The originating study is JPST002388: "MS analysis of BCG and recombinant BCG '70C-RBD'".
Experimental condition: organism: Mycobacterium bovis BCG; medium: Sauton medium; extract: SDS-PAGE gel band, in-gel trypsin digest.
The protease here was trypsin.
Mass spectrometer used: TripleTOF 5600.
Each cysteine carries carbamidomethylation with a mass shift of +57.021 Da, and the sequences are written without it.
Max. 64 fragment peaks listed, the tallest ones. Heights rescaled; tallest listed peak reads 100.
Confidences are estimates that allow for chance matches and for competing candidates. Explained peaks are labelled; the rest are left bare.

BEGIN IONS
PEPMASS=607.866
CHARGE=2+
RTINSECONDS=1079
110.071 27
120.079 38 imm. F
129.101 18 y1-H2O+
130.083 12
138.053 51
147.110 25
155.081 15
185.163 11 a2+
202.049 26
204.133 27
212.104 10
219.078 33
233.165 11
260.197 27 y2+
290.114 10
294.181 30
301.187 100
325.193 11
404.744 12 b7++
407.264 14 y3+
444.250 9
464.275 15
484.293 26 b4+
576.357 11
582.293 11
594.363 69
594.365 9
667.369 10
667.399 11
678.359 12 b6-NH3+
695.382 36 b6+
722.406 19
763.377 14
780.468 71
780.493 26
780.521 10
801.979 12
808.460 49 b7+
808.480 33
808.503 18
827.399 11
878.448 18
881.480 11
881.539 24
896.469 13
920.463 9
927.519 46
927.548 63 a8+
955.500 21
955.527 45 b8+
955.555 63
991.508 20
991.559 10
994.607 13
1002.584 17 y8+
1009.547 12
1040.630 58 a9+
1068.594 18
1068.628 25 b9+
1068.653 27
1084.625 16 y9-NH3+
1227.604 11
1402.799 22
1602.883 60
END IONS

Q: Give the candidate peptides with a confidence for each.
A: IVDRPNLFIK (99%)
Probable co-eluting peptide: AM[+15.9949]AESAIHISSIPPVPGK [z=3] - y2+ 204.133, y3+ 301.187, y6+ 594.363, b12+ 1227.604, y14+ 1402.799, y16+ 1602.883